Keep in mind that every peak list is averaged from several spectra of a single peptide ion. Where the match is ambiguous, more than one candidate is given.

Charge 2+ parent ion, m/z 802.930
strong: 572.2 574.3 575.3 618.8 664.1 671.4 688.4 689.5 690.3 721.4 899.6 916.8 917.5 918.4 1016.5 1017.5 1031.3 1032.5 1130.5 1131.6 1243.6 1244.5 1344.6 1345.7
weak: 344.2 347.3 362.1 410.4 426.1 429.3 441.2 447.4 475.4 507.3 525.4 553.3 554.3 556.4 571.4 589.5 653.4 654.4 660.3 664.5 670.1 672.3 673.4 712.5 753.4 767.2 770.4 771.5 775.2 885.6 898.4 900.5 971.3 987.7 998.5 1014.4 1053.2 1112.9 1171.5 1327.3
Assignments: y3 +SLK at 347.3, y6 +GGL at 574.3, y7 +D at 689.5, y9 +EV at 917.5, y10 +V at 1016.5, y11 +N at 1130.5, y12 +L at 1243.6, y13 +T at 1344.6, y14++ +P at 721.4, b3 +YPT at 362.1, b4 +L at 475.4, b6 +NV at 688.4, b9 +EVD at 1031.3, y6-H2O at 556.4, y8-H2O at 770.4, y8-NH3 at 771.5, y10-H2O at 998.5, y13-H2O++ at 664.1, b3-H2O at 344.2, b5-H2O at 571.4, b5-NH3 at 572.2, b8-H2O at 898.4, b9-NH3 at 1014.4, a6 at 660.3, b6-NH3 or y7-H2O at 671.4, y6 isotope at 575.3, y9 isotope at 918.4, y10 isotope at 1017.5, b9 isotope at 1032.5, y11 isotope at 1131.6, y12 isotope at 1244.5
Candidate peptides:
#1 YPTLNVEVDGGLSLK 99%
Elemental formula: C72H117N17O24 | Calculated monoisotopic mass: 1603.8457 Da | Order taken from the database: E7-V8, G10-L12, S13-K15

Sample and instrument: Organism(s): Schizosaccharomyces pombe. MS/MS fragmentation: CID. Fragments were measured at unit resolution, so match them within 0.5 m/z.